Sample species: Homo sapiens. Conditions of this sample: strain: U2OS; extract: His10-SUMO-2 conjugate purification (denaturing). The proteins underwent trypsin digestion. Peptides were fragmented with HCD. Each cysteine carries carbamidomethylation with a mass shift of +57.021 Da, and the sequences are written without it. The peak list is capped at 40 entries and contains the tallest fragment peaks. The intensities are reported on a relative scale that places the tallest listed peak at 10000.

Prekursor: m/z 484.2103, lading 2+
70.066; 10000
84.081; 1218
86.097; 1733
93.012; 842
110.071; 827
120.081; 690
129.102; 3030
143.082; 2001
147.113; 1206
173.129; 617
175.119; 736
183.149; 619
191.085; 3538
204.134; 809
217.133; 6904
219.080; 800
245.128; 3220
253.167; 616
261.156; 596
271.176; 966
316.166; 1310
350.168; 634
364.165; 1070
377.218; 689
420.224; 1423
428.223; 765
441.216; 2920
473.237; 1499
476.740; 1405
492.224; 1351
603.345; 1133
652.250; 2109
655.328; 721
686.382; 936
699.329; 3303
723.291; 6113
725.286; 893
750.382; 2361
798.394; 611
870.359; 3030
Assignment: PFACGACGK (prob. 0.99)
Modified residues: only the fixed ones
Elemental formula: C40H62N12O12S2
Calculated mass: 966.4052 Da
Bonds covered: 7 of 8
Source protein: Zinc finger protein GLI4 (GLI4, P10075)
Protein positions: 350-358
Neutral mass: 966.406 Da
Order taken from the database: G5-A6
Peak identities: immonium P (70.066), a(2) (217.133), y(7) (723.291), b(2) (245.128), y(1)-H2O (129.102), y(8) (870.359), y(6) (652.250), y(5) (492.224), b(3) (316.166), immonium K-NH3 (84.081), y(1) (147.113), y(3) (364.165), y(2) (204.134), immonium F (120.081)